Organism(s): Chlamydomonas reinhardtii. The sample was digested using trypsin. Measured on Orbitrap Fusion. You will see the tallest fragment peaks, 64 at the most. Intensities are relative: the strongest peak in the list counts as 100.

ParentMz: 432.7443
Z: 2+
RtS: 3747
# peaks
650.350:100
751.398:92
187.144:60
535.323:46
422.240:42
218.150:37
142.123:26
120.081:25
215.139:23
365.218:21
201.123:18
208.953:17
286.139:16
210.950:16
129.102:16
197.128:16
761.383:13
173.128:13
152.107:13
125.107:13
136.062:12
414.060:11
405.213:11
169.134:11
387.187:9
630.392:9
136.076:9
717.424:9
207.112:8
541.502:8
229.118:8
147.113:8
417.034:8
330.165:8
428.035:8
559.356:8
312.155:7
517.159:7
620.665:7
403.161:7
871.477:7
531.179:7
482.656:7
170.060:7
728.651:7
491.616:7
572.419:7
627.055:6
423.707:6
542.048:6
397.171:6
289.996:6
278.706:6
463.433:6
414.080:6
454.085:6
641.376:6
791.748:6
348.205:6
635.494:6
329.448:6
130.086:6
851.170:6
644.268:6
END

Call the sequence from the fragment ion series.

With a charge of 2+, the precursor at m/z 432.7443 amounts to 863.474 Da as a neutral molecule.

y series (read from the C-terminus; start 19.018, water plus a proton):
y1 147.113: +128.095 = K
y2 218.150: +71.037 = A
y3 365.218: +147.068 = F
y4 422.240: +57.022 = G
y5 535.323: +113.083 = L/I
y6 650.350: +115.027 = D
y7 751.398: +101.048 = T
Last y ion to whole peptide (MH+): 113.08 = L/I

b ions in order from the N-terminus, measured from a proton (1.007):
b2 215.139: +214.132 = possibly L/I + T (order not shown)
b3 330.165: +115.026 = D

The peptide LTDLGFAK is the match, with a theoretical mass of 863.475 Da. The steps do not tell L from I, so the letters chosen there are not shown by the ladders.

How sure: 99%
Peaks accounted for: immonium F at 120.081, y1-18 at 129.102, y1-17 at 130.086, y1 at 147.113, a2 at 187.144, b2-18 at 197.128, y2-17 at 201.123, b2 at 215.139, y2 at 218.150, int. DL at 229.118, int. DLG at 286.139, b3-18 at 312.155, b3 at 330.165, y3 at 365.218, int. TDLG at 387.187, y4-17 at 405.213, y4 at 422.240, y5 at 535.323, y6 at 650.350, y7 at 751.398